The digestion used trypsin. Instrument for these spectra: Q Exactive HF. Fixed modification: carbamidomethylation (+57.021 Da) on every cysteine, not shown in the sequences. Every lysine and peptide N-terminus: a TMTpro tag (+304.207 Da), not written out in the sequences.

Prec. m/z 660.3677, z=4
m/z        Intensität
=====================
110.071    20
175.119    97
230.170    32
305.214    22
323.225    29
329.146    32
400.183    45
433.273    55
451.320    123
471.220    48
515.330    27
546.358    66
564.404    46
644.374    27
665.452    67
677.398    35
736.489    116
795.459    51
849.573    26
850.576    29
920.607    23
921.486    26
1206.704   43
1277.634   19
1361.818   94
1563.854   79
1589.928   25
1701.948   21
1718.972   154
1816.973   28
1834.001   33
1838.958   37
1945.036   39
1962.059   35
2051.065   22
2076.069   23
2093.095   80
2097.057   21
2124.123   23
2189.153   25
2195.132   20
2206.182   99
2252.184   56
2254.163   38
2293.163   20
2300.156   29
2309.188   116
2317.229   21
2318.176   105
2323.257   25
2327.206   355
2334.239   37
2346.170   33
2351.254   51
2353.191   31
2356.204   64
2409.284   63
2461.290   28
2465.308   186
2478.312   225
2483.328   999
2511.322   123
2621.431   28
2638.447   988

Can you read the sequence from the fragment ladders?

Precursor at m/z 660.3677 and 4+, hence neutral mass 2637.442 Da.

y ions read from the C-terminal end; the starting point is water plus a proton (19.018):
y1 175.119: +156.101 = R
y? 515.330: +340.211 = a stretch of undetermined residues
y? 644.374: +129.044 = E
y? 1361.818: +717.444 = a stretch of undetermined residues
y? 1589.928: +228.110 = a gap that could be D + L/I, or E + V, or M + P
y? 1718.972: +129.044 = E
y? 1834.001: +115.029 = D
y? 1962.059: +128.058 = Q
y? 2093.095: +131.036 = M
y? 2206.182: +113.087 = L/I
From the end of the y ladder to the whole peptide (MH+): 432.27 = Q with the terminal +304.21

b ladder, read from the N-terminal end, beginning with a proton (1.007):
b1 433.273: +432.266 = Q with the terminal +304.21
b2 546.358: +113.085 = L/I
b3 677.398: +131.040 = M
b? 1277.634: +600.236 = a stretch of undetermined residues
b? 2124.123: +846.489 = a stretch of undetermined residues
b? 2252.184: +128.061 = Q
b? 2351.254: +99.070 = V
Mass difference, last b ion to MH+ minus H2O: 269.18 = a gap that could be L/I + R

Across the two ladders, b 2351.254 to the complement of y 175.119: 113.08 = L/I

That gives QLMQDE[228.110][717.444]EQVLR; these steps do not settle the rest. L stands for leucine or isoleucine, which have the same mass.

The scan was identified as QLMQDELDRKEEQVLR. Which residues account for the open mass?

228.110 Da is LD, whose residues add up to 228.111.
717.444 Da is RK[TMTpro]E, whose residues add up to 717.446.
The peptide's calculated mass is 2637.441 Da.

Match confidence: confident, 99%
Peak annotations:
- y1, 175.119
- cleaved tag, 305.214
- b1, 433.273
- y4, 515.330
- b2, 546.358
- y5, 644.374
- b3, 677.398
- b8, 1277.634
- y8, 1361.818
- y10, 1589.928
- y11-NH3, 1701.948
- y11, 1718.972
- y12-NH3, 1816.973
- y12, 1834.001
- y13-NH3, 1945.036
- y13, 1962.059
- y14-NH3, 2076.069
- y14, 2093.095
- b12, 2124.123
- y15-NH3, 2189.153
- y15, 2206.182
- b13, 2252.184
- a14, 2323.257
- b14-NH3, 2334.239
- b14, 2351.254
- p, 2638.447